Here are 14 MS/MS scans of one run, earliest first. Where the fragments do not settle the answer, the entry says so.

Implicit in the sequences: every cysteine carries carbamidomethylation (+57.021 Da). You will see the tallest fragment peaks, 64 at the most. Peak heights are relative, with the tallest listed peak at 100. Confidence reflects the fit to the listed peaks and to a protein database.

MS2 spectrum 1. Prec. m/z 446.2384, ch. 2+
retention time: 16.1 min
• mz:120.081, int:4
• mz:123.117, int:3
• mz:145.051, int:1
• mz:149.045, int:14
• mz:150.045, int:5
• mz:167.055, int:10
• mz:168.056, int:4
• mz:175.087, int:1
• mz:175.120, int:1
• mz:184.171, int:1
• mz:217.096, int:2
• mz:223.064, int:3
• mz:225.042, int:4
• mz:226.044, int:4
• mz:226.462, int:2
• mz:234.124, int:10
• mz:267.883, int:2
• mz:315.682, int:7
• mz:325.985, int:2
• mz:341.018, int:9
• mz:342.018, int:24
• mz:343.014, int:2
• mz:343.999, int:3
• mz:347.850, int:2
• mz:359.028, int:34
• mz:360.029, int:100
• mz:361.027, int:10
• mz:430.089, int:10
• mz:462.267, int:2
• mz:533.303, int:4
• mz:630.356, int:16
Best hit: NFPATSVR
Match probability: 90%
Lower-ranked matches: none
Mass error: +1.4 ppm | Bonds covered: 4 of 7 | Order taken from the database: N1-F2, T5-V7
Ion assignments: 630.356 -> y6 | 234.124 -> a2 | 315.682 -> y6++ | 120.081 -> immonium F | 533.303 -> y5 | 462.267 -> y4 | 175.120 -> y1

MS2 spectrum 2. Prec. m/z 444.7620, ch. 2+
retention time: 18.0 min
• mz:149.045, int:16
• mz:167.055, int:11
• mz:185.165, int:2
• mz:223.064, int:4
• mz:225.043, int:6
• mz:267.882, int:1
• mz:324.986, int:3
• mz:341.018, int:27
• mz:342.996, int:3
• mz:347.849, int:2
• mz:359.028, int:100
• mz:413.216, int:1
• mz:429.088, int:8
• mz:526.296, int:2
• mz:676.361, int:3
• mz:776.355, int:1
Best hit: LVAESLTR
Match probability: 60%
Lower-ranked matches: another sequence or form (40%)
Ion assignments: 676.361 -> y6 | 185.165 -> a2

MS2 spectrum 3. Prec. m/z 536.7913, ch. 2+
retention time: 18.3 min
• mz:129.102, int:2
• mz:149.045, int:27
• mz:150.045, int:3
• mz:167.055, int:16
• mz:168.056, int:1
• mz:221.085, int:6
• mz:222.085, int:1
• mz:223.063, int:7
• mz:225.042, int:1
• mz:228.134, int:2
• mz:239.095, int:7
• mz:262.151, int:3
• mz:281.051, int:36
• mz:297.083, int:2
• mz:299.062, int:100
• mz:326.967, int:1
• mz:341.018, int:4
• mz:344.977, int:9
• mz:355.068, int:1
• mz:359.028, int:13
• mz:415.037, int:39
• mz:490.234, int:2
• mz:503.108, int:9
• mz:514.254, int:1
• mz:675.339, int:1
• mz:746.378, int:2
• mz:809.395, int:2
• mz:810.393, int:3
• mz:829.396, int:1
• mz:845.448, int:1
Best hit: GVAVAGDISQR
Match probability: 90%
Lower-ranked matches: none
Mass error: +0.7 ppm | Bonds covered: 3 of 10 | Order taken from the database: G1-A3, G6-R11
Ion assignments: 746.378 -> y7 | 129.102 -> a2 | 228.134 -> b3 | 675.339 -> y6 | 845.448 -> y8

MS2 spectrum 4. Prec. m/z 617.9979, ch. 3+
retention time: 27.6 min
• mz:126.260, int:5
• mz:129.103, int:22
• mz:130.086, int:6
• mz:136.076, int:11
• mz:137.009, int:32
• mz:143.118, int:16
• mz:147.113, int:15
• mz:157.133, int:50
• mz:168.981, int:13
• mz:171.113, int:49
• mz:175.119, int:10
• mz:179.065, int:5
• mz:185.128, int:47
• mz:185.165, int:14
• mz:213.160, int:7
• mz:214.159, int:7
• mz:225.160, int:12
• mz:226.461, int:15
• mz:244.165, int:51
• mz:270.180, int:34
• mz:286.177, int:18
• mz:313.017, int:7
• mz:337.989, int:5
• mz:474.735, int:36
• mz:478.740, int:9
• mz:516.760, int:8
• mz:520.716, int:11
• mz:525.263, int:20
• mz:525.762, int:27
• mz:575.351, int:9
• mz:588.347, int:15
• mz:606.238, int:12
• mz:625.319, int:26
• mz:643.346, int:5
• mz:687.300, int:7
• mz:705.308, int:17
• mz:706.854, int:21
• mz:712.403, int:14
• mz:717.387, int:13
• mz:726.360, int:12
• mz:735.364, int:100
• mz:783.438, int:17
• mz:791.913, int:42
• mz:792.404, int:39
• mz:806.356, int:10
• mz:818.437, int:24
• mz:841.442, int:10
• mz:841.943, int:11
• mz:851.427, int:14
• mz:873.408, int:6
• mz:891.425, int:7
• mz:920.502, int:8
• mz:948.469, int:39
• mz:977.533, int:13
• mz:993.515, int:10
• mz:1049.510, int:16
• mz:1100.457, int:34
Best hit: VAVIGYGSQGHAHSLSLR
Match probability: 99%
Lower-ranked matches: none
Mass error: -1.8 ppm | Bonds covered: 11 of 17 | Order taken from the database: V1-A2, G7-Q9, S14-L17
Ion assignments: 735.364 -> y14++ | 171.113 -> b2 | 791.913 -> y15++ | 270.180 -> b3 | 625.319 -> y12++ | 706.854 -> y13++ | 783.438 -> y7 | 143.118 -> a2 | 712.403 -> y6 | 977.533 -> y9 | 726.360 -> y14-H2O++ | 841.943 -> y16++ isotope | 136.076 -> immonium Y | 175.119 -> y1 | 841.442 -> y16++ | 575.351 -> y5 | 920.502 -> y8

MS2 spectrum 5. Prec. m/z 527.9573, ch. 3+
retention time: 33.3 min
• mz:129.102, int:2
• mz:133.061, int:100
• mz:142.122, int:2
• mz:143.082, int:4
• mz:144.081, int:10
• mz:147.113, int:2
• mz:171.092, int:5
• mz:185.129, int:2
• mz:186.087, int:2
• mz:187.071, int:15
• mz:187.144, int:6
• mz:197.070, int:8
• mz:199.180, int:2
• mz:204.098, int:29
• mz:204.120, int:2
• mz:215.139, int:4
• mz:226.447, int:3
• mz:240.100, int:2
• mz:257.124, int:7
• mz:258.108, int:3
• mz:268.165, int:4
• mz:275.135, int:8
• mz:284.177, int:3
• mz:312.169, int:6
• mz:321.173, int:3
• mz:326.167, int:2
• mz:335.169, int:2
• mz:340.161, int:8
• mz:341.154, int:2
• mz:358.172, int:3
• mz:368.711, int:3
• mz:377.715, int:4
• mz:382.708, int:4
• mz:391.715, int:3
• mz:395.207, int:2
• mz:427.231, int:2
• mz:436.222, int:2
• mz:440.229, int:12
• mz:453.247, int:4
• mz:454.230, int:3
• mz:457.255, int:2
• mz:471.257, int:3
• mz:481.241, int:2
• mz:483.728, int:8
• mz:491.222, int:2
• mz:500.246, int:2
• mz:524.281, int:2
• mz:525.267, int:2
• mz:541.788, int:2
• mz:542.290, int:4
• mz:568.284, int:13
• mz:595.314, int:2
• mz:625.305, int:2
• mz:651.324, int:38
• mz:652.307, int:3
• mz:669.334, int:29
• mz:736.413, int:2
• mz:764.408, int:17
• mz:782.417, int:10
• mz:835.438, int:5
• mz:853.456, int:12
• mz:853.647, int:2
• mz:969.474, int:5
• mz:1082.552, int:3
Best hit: ITATLLNNLQTHDK
Match probability: 90%
Lower-ranked matches: none
Mass error: -1.4 ppm | Bonds covered: 5 of 13 | Order taken from the database: I1-T2, A3-L5, N7-Q10, T11-D13
Ion assignments: 187.144 -> a2 | 969.474 -> y8 | 268.165 -> b3-H2O | 215.139 -> b2 | 1082.552 -> y9 | 129.102 -> y1-H2O | 500.246 -> y4 | 147.113 -> y1 | 541.788 -> y9++

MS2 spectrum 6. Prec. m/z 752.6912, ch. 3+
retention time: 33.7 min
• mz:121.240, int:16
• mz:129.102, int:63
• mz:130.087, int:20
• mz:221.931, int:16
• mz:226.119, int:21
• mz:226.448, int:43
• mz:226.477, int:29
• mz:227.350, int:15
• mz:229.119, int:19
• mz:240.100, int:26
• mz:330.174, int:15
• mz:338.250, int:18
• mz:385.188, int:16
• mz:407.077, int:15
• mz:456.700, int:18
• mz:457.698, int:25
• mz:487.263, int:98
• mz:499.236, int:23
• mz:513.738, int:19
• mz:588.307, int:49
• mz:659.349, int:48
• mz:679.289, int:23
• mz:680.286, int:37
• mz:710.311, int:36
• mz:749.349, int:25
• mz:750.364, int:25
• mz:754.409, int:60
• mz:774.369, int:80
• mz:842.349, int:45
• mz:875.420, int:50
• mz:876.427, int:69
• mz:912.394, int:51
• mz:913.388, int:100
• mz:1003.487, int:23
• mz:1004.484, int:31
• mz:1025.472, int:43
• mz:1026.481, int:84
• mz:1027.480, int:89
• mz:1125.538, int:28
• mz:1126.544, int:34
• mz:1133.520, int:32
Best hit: TQDHEVMAIVEQTDATPSQR
Match probability: 90%
Lower-ranked matches: none
Mass error: +1.3 ppm | Bonds covered: 9 of 19 | Order taken from the database: T1-V6, M7-A8, V10-E11, P17-R20
Ion assignments: 487.263 -> y4 | 774.369 -> y7 | 912.394 -> b8 | 875.420 -> y8 | 588.307 -> y5 | 659.349 -> y6 | 1025.472 -> b9 | 710.311 -> b6 | 1003.487 -> y9 | 456.700 -> b8++ | 330.174 -> y6++

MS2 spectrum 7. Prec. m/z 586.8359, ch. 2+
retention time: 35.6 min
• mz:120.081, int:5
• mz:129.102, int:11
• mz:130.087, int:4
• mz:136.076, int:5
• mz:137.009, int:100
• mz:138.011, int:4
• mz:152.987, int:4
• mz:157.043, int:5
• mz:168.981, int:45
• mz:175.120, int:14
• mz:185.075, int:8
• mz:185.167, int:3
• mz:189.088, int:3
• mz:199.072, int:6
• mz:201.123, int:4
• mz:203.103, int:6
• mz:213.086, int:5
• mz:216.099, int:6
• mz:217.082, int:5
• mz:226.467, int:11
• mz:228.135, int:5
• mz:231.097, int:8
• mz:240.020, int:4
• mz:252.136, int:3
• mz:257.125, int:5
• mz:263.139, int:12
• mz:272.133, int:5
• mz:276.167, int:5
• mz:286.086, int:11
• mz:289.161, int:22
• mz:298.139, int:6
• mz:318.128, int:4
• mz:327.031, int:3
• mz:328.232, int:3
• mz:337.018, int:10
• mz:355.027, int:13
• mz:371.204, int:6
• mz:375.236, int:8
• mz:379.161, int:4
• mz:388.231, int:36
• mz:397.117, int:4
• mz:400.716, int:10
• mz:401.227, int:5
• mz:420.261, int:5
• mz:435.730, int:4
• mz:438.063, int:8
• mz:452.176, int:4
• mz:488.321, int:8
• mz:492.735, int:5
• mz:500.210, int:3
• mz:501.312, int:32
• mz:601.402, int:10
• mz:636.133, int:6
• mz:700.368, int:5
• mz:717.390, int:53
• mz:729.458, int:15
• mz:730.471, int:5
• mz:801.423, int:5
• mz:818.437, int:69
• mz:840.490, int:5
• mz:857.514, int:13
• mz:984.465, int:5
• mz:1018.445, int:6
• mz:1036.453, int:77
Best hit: ESVQQLLVTR
Match probability: 90%
Lower-ranked matches: none
Mass error: +1.0 ppm | Bonds covered: 8 of 9 | Order taken from the database: E1-S2
Ion assignments: 729.458 -> y6 | 175.120 -> y1 | 857.514 -> y7 | 601.402 -> y5 | 375.236 -> y3 | 488.321 -> y4 | 298.139 -> b3-H2O | 199.072 -> b2-H2O | 420.261 -> y7-H2O++ | 276.167 -> y2 | 217.082 -> b2 | 840.490 -> y7-NH3 | 189.088 -> a2

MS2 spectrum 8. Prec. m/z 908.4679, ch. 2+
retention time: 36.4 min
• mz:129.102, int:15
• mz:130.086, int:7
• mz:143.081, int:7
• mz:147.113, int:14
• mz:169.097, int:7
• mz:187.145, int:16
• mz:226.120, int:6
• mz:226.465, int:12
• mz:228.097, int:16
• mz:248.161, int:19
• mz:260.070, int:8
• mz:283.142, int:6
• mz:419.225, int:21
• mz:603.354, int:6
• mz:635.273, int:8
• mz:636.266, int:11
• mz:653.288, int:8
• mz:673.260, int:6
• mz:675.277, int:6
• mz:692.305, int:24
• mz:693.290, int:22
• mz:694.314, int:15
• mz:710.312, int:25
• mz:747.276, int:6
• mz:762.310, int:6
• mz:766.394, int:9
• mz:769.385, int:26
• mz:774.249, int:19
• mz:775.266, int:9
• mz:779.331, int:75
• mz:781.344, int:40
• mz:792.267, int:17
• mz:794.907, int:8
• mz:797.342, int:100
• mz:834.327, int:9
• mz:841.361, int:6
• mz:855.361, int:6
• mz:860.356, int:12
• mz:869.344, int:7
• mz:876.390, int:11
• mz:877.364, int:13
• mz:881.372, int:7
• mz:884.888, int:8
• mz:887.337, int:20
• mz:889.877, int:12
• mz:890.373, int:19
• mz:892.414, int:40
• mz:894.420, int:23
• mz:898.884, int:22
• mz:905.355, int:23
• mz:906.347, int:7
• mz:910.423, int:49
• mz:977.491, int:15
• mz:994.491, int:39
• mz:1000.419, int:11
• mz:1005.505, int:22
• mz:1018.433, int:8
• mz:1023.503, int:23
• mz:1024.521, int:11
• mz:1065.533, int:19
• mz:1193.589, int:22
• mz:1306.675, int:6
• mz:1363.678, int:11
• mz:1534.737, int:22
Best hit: NLGPAGIQAPQPPAVDRD
Match probability: 90%
Lower-ranked matches: none
Mass error: -3.4 ppm | Bonds covered: 8 of 17 | Order taken from the database: N1-L2, P4-A5, P10-Q11, P12-D18
Ion assignments: 994.491 -> y9 | 769.385 -> y7 | 1193.589 -> y11 | 1065.533 -> y10 | 1363.678 -> y13 | 766.394 -> y15++ | 794.907 -> y16++ | 1306.675 -> y12

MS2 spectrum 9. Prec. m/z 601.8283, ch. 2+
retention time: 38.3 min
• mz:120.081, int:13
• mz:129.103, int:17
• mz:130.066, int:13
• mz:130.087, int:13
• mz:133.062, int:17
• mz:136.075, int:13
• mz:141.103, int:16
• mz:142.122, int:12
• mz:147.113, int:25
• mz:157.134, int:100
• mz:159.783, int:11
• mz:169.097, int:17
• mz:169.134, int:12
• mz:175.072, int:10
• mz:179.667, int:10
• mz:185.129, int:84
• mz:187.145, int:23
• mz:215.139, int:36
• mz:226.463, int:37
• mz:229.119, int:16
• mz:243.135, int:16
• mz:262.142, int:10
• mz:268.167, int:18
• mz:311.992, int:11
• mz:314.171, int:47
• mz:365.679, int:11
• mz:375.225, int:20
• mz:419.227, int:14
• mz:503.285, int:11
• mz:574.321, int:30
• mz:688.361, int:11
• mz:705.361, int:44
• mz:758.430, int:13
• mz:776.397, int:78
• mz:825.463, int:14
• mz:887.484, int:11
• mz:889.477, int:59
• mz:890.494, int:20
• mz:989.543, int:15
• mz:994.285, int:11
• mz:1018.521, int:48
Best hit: ALELAMAQIDK
Match probability: 99%
Lower-ranked matches: none
Mass error: +3.6 ppm | Bonds covered: 9 of 10 | Order taken from the database: A1-L2
Ion assignments: 157.134 -> a2 | 185.129 -> b2 | 776.397 -> y7 | 889.477 -> y8 | 1018.521 -> y9 | 314.171 -> b3 | 705.361 -> y6 | 215.139 -> LE-CO internal | 574.321 -> y5 | 147.113 -> y1 | 375.225 -> y3 | 129.103 -> y1-H2O | 243.135 -> LE internal | 229.119 -> ID internal | 130.087 -> y1-NH3 | 503.285 -> y4 | 262.142 -> y2

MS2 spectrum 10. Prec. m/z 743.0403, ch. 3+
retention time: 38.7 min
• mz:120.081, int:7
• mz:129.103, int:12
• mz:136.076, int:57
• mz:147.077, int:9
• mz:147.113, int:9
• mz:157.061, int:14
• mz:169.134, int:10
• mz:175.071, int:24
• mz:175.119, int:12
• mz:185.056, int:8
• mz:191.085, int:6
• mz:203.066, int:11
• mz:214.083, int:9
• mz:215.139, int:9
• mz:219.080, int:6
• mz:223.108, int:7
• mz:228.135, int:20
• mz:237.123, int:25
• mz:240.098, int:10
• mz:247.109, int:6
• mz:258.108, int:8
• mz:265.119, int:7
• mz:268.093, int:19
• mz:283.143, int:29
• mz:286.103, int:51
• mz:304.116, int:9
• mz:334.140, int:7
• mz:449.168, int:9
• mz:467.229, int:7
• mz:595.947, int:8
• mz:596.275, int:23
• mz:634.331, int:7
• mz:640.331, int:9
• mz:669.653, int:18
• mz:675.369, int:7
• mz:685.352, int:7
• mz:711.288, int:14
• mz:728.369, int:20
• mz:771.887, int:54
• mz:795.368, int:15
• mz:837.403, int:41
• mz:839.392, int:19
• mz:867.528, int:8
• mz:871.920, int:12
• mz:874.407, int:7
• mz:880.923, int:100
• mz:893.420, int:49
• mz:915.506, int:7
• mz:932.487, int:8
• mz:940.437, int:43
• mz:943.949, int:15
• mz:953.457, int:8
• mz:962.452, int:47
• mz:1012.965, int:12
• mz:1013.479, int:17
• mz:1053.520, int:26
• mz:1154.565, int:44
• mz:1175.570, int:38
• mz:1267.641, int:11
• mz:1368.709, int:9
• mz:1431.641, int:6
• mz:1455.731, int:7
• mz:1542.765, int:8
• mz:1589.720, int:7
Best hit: AGVITPVSACSSGSEAIAHAWR
Match probability: 90%
Lower-ranked matches: none
Mass error: +6.2 ppm | Bonds covered: 7 of 21 | Order taken from the database: A1-V3, P6-V7, S8-A9, C10-I17, A18-W21
Ion assignments: 893.420 -> y17++ | 228.135 -> b3 | 943.949 -> y18++ | 795.368 -> y15++ | 175.119 -> y1 | 640.331 -> y5 | 1589.720 -> y15 | 1431.641 -> y13

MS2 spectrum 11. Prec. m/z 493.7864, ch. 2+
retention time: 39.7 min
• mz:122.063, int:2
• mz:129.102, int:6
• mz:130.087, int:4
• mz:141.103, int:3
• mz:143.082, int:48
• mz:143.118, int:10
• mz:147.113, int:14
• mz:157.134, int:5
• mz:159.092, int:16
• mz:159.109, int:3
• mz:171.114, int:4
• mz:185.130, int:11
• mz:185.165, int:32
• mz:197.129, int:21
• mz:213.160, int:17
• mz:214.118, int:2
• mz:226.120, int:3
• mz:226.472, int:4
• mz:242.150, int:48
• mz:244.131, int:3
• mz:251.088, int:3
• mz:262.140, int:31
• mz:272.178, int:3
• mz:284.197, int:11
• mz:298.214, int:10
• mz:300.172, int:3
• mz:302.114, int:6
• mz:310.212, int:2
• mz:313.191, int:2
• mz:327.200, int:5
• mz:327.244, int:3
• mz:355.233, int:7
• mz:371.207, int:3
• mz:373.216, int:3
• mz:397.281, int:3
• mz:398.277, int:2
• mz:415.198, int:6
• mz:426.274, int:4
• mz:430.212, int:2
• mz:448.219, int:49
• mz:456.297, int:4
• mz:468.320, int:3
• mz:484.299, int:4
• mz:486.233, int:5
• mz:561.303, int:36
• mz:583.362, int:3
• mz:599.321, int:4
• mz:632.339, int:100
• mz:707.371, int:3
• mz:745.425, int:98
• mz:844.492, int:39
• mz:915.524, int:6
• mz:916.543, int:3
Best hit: QLLALWDK
Match probability: 99%
Lower-ranked matches: none
Mass error: -1.4 ppm | Bonds covered: 6 of 7 | Order taken from the database: Q1-L2
Ion assignments: 632.339 -> y5 | 745.425 -> y6 | 448.219 -> y3 | 242.150 -> b2 | 561.303 -> y4 | 262.140 -> y2 | 159.092 -> immonium W | 147.113 -> y1 | 185.130 -> LA internal | 298.214 -> LLA internal | 355.233 -> b3 | 415.198 -> LWD internal | 302.114 -> WD internal | 129.102 -> y1-H2O | 157.134 -> LA-CO internal | 486.233 -> ALWD internal | 130.087 -> y1-NH3 | 426.274 -> b4 | 373.216 -> y6++ | 371.207 -> ALW internal | 272.178 -> LW-CO internal | 300.172 -> LW internal | 244.131 -> y2-H2O | 398.277 -> a4 | 430.212 -> y3-H2O

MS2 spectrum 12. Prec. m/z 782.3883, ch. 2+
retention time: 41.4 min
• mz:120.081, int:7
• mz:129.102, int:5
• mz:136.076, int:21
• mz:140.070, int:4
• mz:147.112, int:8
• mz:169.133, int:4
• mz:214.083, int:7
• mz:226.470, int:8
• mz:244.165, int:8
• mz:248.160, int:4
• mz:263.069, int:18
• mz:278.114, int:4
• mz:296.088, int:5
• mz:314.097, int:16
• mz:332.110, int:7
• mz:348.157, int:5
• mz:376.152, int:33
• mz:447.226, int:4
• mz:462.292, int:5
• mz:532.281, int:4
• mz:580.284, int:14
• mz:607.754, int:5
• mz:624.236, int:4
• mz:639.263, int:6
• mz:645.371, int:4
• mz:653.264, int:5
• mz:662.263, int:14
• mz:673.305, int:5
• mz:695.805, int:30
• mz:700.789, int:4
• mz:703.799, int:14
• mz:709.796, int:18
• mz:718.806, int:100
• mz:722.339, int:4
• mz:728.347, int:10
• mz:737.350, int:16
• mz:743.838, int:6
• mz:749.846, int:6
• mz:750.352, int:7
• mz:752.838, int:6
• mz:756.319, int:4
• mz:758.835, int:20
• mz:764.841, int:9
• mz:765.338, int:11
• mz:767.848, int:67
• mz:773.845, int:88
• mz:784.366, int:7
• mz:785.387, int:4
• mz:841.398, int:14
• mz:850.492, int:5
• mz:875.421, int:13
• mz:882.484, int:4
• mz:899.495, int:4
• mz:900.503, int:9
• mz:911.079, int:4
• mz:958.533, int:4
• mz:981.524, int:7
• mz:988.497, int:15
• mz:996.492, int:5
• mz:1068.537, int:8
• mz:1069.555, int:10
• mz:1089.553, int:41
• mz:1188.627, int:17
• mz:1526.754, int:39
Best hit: M(ox)DLVTLDDISGAAAR
Match probability: 99%
Lower-ranked matches: none
Mass error: +0.7 ppm | Bonds covered: 7 of 14 | Order taken from the database: M1-D2, S10-R15
Ion assignments: 1089.553 -> y11 | 376.152 -> b3 | 263.069 -> b2 | 1188.627 -> y12 | 988.497 -> y10 | 875.421 -> y9 | 348.157 -> a3 | 645.371 -> y7 | 532.281 -> y6

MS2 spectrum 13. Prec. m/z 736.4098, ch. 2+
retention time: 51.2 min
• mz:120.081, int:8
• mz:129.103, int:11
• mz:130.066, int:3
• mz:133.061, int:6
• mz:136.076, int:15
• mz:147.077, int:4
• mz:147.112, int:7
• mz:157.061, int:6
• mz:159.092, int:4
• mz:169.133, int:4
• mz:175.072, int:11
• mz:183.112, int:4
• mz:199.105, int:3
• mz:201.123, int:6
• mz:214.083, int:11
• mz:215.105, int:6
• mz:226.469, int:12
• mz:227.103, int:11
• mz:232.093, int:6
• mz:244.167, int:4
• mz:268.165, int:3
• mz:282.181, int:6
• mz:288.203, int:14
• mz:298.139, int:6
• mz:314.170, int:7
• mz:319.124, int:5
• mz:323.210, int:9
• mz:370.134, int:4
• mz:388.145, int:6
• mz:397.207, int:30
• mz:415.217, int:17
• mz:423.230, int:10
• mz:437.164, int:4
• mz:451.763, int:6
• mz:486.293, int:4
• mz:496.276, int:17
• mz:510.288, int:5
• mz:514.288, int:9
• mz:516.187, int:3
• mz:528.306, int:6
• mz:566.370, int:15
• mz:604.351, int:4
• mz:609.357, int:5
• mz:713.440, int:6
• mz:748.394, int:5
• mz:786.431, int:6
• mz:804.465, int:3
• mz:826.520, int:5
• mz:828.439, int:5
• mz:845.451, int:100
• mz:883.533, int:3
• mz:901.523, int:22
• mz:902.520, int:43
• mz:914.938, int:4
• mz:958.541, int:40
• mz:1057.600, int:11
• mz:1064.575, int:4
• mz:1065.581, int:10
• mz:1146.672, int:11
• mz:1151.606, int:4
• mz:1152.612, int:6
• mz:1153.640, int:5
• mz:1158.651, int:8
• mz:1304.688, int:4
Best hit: VDVTVIPPFTDLR
Match probability: 99%
Lower-ranked matches: none
Mass error: -2.2 ppm | Bonds covered: 7 of 12 | Order taken from the database: V1-D2, P8-D11, L12-R13
Ion assignments: 845.451 -> y7 | 958.541 -> y8 | 397.207 -> b4-H2O | 415.217 -> b4 | 496.276 -> b5-H2O | 288.203 -> y2 | 1057.600 -> y9 | 423.230 -> y7++ | 514.288 -> b5 | 120.081 -> immonium F | 1158.651 -> y10 | 314.170 -> b3 | 201.123 -> VT internal | 215.105 -> b2 | 609.357 -> b6-H2O | 748.394 -> y6 | 828.439 -> y7-NH3 | 486.293 -> a5 | 183.112 -> VT-H2O internal

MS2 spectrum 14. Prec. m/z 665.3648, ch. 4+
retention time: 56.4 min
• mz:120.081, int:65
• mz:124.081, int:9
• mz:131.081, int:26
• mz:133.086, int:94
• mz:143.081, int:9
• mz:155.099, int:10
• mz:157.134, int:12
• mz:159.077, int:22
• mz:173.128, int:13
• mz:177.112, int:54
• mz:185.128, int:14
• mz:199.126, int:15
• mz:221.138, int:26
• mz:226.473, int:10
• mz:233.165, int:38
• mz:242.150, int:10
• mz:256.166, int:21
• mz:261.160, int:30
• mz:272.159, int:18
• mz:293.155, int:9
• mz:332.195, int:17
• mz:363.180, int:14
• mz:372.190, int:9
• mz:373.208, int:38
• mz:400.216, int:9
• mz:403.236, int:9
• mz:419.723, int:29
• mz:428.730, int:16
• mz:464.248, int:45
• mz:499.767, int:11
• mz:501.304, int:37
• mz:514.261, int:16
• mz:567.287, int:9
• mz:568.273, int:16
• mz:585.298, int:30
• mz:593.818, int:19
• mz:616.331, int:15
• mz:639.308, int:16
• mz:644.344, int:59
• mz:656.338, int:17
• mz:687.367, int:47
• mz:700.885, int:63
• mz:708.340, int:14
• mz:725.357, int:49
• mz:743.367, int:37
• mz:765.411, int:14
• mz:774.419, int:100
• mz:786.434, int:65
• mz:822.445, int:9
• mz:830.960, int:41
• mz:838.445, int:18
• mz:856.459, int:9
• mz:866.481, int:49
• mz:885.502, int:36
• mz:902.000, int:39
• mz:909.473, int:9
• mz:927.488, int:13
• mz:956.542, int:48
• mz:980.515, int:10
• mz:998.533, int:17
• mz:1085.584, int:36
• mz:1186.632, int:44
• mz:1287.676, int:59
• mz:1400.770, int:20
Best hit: SALQNAASIAALFLTTEAVVADKPEK
Match probability: 99%
Lower-ranked matches: none
Mass error: +0.9 ppm | Bonds covered: 22 of 25 | Order taken from the database: S1-A2, P24-K26
Ion assignments: 774.419 -> y14++ | 786.434 -> y7 | 120.081 -> immonium F | 700.885 -> y13++ | 1287.676 -> y12 | 644.344 -> y12++ | 866.481 -> y16++ | 725.357 -> b8-H2O | 956.542 -> y9 | 687.367 -> y6 | 1186.632 -> y11 | 830.960 -> y15++ | 902.000 -> y17++ | 233.165 -> LF-CO internal | 373.208 -> y3 | 501.304 -> y4 | 743.367 -> b8 | 885.502 -> y8 | 1085.584 -> y10 | 585.298 -> b6 | 261.160 -> LF internal | 131.081 -> a2 | 159.077 -> b2 | 256.166 -> IAA internal | 1400.770 -> y13 | 593.818 -> y11++ | 838.445 -> b9-H2O | 272.159 -> b3 | 998.533 -> b11 | 332.195 -> ALF internal | 656.338 -> b7 | 568.273 -> b6-NH3 | 514.261 -> b5 | 639.308 -> b7-NH3 | 616.331 -> y5 | 765.411 -> y14-H2O++ | 185.128 -> AL internal | 927.488 -> b10 | 157.134 -> AL-CO internal | 242.150 -> y4-H2O++ | 980.515 -> b11-H2O | 856.459 -> b9 | 403.236 -> AALF internal | 822.445 -> y15-NH3++ | 567.287 -> b6-H2O | 400.216 -> b4 | 909.473 -> b10-H2O | 143.081 -> AA internal

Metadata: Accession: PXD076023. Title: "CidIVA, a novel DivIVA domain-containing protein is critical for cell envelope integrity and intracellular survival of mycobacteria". Sample details: organism: Mycobacterium smegmatis; material: cell lysate immunoprecipitate; treatment: anti-FLAG pull-down; time: 12 h growth. Proteins were cut into peptides with trypsin. Data were collected with HCD fragmentation on orbitrap.